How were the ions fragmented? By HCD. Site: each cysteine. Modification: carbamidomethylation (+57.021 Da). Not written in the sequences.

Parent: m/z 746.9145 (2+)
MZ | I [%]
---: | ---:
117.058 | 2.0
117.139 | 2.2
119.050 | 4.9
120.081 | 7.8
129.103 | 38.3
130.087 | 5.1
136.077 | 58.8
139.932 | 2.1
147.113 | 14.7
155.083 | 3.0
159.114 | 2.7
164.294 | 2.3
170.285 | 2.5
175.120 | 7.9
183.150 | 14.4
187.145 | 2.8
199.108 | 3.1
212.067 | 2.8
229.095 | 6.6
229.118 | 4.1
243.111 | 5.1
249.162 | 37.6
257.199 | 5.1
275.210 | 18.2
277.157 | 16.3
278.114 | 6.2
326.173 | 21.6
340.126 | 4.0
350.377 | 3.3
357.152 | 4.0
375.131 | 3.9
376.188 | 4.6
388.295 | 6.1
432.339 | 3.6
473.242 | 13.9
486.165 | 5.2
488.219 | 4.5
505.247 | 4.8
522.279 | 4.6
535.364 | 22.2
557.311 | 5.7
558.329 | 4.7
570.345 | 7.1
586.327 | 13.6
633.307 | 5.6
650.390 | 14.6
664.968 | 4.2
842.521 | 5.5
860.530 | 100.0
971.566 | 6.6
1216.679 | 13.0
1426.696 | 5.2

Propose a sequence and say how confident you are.
LYNNQPIDFLKK 99%

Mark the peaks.
120.08 [imm F]; 129.10 [y1-H2O]; 130.09 [y1-NH3]; 136.08 [imm Y]; 147.11 [y1]; 229.10 [int NN]; 229.12 [int ID]; 243.11 [int NQ]; 249.16 [a2]; 257.20 [y2-H2O]; 275.21 [y2]; 277.16 [b2]; 278.11 [int YN]; 326.17 [int PID]; 357.15 [int NNQ]; 376.19 [int IDF]; 388.30 [y3]; 473.24 [int PIDF]; 488.22 [b4-NH3]; 505.25 [b4]; 535.36 [y4]; 586.33 [int PIDFL]; 633.31 [b5]; 650.39 [y5]; 842.52 [y7-H2O]; 860.53 [y7]; 971.57 [y8-NH3]; 1216.68 [y10]